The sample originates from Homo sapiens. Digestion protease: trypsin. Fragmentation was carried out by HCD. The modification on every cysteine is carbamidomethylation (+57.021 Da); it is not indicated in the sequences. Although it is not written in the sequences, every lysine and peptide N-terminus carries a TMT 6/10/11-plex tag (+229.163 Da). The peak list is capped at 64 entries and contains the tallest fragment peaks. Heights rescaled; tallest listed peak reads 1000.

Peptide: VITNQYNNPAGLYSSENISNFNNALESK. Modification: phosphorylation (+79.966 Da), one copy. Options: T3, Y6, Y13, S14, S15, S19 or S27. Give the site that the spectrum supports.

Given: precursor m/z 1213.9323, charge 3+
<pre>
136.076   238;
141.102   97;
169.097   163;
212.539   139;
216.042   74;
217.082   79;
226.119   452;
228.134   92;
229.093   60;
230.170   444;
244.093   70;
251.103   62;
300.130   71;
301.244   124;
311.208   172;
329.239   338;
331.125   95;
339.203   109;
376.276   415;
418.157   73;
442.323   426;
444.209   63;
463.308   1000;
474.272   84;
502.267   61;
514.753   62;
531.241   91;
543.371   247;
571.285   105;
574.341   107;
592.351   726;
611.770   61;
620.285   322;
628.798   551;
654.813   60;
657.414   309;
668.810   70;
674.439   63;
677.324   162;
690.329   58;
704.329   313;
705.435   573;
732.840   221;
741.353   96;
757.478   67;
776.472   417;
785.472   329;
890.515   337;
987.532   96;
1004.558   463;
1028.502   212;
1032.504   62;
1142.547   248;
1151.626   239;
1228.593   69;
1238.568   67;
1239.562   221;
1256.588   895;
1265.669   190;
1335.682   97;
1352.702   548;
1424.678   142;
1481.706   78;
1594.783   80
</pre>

The evidence from b3 at 543.371, b4 at 657.414 and b5 at 785.472 fits Y6 and not T3. Compatible with b6 at 1028.502, b7 at 1142.547 and b8 at 1256.588: Y6. Not compatible: Y13. For b6 at 1028.502, b7 at 1142.547 and b8 at 1256.588, Y6 gives a match and placement on S14 gives none. The position is Y6, as in VITNQY(ph)NNPAGLYSSENISNFNNALESK.

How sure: 0.99
Interpreted peaks: 136.076: Y immonium, 141.102: PA-CO internal, 169.097: PA internal, 216.042: Y(ph) immonium, 217.082: SE internal, 226.119: PAG internal, 228.134: NI internal, 229.093: NN internal, 230.170: tag ion, 244.093: EN internal, 251.103: YS internal, 300.130: NNA internal, 301.244: a1, 329.239: b1, 331.125: SEN internal, 339.203: PAGL internal, 376.276: y1, 418.157: SSEN internal, 442.323: b2, 444.209: SENI internal, 463.308: y2, 502.267: PAGLY internal, 543.371: b3, 574.341: y3-H2O, 592.351: y3, 657.414: b4, 705.435: y4, 757.478: a5, 776.472: y5, 785.472: b5, 890.515: y6, 987.532: y7-NH3, 1004.558: y7, 1028.502: b6, 1142.547: b7, 1151.626: y8, 1228.593: a8, 1238.568: b8-H2O, 1239.562: b8-NH3, 1256.588: b8, 1265.669: y9, 1335.682: y10-NH3, 1352.702: y10, 1424.678: b10, 1481.706: b11, 1594.783: b12